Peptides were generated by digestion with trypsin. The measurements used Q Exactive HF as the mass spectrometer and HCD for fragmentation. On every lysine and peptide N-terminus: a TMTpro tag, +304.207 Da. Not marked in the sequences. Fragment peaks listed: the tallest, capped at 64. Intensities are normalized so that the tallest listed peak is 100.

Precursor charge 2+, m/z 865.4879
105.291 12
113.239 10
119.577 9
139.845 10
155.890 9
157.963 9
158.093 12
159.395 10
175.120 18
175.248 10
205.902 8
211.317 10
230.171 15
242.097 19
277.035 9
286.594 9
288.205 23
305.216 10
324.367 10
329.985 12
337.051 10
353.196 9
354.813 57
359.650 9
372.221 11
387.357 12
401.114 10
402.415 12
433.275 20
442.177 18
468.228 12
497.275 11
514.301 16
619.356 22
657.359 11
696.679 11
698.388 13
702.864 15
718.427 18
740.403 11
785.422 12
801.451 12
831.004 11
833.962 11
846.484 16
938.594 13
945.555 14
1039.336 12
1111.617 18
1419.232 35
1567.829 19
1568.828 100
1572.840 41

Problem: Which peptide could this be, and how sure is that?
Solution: GAWVQVSPSPELR - confident, 99%

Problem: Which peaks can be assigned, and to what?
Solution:
m/z 158.09: y1-NH3
m/z 175.12: y1
m/z 288.21: y2
m/z 305.22: cleaved tag
m/z 433.28: b2
m/z 497.28: y4-NH3
m/z 514.30: y4
m/z 619.36: b3
m/z 698.39: y6
m/z 718.43: b4
m/z 785.42: y7
m/z 846.48: b5
m/z 945.56: b6
m/z 1111.62: y10

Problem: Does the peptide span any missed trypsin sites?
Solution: No missed sites.